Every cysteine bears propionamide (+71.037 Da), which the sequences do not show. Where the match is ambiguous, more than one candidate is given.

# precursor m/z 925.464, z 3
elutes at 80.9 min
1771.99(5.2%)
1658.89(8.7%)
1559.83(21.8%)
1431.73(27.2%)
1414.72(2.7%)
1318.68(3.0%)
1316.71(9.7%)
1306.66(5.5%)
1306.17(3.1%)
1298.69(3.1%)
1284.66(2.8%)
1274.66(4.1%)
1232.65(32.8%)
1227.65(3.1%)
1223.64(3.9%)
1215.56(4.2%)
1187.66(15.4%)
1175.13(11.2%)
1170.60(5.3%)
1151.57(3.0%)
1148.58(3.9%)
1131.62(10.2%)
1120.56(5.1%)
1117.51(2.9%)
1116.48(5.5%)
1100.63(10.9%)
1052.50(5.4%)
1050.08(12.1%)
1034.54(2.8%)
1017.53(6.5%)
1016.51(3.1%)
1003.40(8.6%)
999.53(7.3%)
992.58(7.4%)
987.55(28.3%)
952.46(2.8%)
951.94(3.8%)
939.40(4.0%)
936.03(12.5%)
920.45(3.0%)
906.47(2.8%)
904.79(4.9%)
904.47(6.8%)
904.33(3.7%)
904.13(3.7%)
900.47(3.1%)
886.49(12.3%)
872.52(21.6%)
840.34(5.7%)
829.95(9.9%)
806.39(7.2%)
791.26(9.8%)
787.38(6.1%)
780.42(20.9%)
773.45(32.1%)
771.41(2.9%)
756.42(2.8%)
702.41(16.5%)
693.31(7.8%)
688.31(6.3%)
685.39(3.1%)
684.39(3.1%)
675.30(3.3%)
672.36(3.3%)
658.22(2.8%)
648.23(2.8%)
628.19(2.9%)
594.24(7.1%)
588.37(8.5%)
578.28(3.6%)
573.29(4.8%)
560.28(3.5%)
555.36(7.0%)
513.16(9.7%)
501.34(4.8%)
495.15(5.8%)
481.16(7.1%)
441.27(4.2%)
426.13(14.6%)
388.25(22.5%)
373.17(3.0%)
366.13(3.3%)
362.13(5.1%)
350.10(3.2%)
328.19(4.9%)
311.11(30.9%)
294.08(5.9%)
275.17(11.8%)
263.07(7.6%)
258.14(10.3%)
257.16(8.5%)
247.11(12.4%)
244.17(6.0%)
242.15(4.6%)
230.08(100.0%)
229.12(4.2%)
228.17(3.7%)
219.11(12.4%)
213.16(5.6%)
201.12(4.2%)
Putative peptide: YM(+15.99)DSYDIVLVKDESLDVANSILQK
Posterior probability: 99%
PTMs: oxidation on M2; Cleavages seen: 22 of 23; Neutral mass: 2773.370 Da
Interpreted peaks: 275.17 (y2); 388.25 (y3); 501.34 (y4); 588.37 (y5); 702.41 (y6); 773.45 (y7); 872.52 (y8); 987.55 (y9); 1100.63 (y10); 1187.66 (y11); 1316.71 (y12); 1431.73 (y13); 1559.83 (y14); 780.42 (y14(2+)); 1658.89 (y15); 829.95 (y15(2+)); 1771.99 (y16); 886.49 (y16(2+)); 936.03 (y17(2+)); 992.58 (y18(2+)); 1050.08 (y19(2+)); 1131.62 (y20(2+)); 1175.13 (y21(2+)); 1232.65 (y22(2+)); 1306.17 (y23(2+)); 311.11 (b2); 426.13 (b3); 513.16 (b4); 791.26 (b6); 904.33 (b7); 1003.40 (b8); 1116.48 (b9); 1215.56 (b10); 951.94 (b16(2+)); 257.16 (y2-18); 258.14 (y2-17); 685.39 (y6-17); 756.42 (y7-17); 1298.69 (y12-18); 1414.72 (y13-17); 771.41 (y14-18(2+)); 1223.64 (y22-18(2+)); 247.11 (b2-64); 362.13 (b3-64); 495.15 (b4-18); 658.22 (b5-18); 840.34 (b7-64); 939.40 (b8-64); 1052.50 (b9-64); 904.13 (prec-64(3+)); 201.12 (int. SL); 213.16 (int. IV); 228.17 (int. VK); 229.12 (int. DI); 242.15 (int. LQ); 263.07 (int. M(+15.99)D); 328.19 (int. DIV); 350.10 (int. M(+15.99)DS); 366.13 (int. DSY); 373.17 (int. KDE); 441.27 (int. DIVL); 481.16 (int. DSYD)

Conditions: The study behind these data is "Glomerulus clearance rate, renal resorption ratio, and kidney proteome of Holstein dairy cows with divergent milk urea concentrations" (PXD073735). Sample organism: Bos taurus. Sample details: strain: German Holstein; material: kidney cortex and medulla; medium: total mixed ration, 15% crude protein. The peptides result from digestion with trypsin. Source instrument: Q Exactive HF.